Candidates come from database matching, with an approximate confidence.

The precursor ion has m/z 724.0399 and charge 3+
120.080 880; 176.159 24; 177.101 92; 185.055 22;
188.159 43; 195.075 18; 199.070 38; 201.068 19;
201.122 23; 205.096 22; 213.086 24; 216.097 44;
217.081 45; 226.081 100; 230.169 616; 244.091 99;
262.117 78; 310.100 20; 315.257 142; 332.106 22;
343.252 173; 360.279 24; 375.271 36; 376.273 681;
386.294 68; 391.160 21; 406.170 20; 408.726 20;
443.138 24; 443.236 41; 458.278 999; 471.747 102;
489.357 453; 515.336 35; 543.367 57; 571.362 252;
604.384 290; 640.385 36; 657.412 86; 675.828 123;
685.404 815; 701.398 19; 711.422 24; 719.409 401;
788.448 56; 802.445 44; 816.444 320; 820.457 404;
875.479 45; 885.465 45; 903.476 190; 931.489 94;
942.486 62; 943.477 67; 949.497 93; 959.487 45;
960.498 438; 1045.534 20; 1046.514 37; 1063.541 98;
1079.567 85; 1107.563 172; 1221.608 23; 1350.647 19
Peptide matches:
* (tmt)-IDINMSGFNETDDLK(tmt)	99%
Modifications: a TMT 6/10/11-plex tag on the N-terminus and a TMT 6/10/11-plex tag on K15 | Calculated mass: 2169.1029 Da | Precursor mass error: -2.3 ppm | Bonds covered: 14 of 14 | Precursor neutral mass: 2169.098 Da
Explained peaks: 376.27 [y1 +K(tmt)], 489.36 [y2 +L], 604.38 [y3 +D], 719.41 [y4 +D], 820.46 [y5 +T], 949.50 [y6 +E], 1063.54 [y7 +N], 343.25 [b1 +(tmt)-I], 458.28 [b2 +D], 571.36 [b3 +I], 685.40 [b4 +N], 816.44 [b5 +M], 903.48 [b6 +S], 960.50 [b7 +G], 1107.56 [b8 +F], 1221.61 [b9 +N], 1350.65 [b10 +E], 701.40 [y4-18], 802.45 [y5-18], 931.49 [y6-18], 1045.53 [y7-18], 1046.51 [y7-17], 885.47 [b6-18], 942.49 [b7-18], 943.48 [b7-17], 315.26 [a1], 543.37 [a3], 657.41 [a4], 788.45 [a5], 875.48 [a6], 1079.57 [a8], 177.10 [int(GF-28)], 199.07 [int(TD-18)], 205.10 [int(GF)], 216.10 [int(NE-28)], 217.08 [int(TD)], 226.08 [int(NE-18)], 244.09 [int(NE)], 262.12 [int(FN)], 332.11 [int(TDD)], 391.16 [int(FNE)], 406.17 [int(SGFN)], 120.08 [immonium F], 230.17 [cleaved tag]

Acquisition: Species in the dataset: Mus musculus and Rattus norvegicus. Proteolysis: trypsin. These spectra were measured on Q Exactive HF.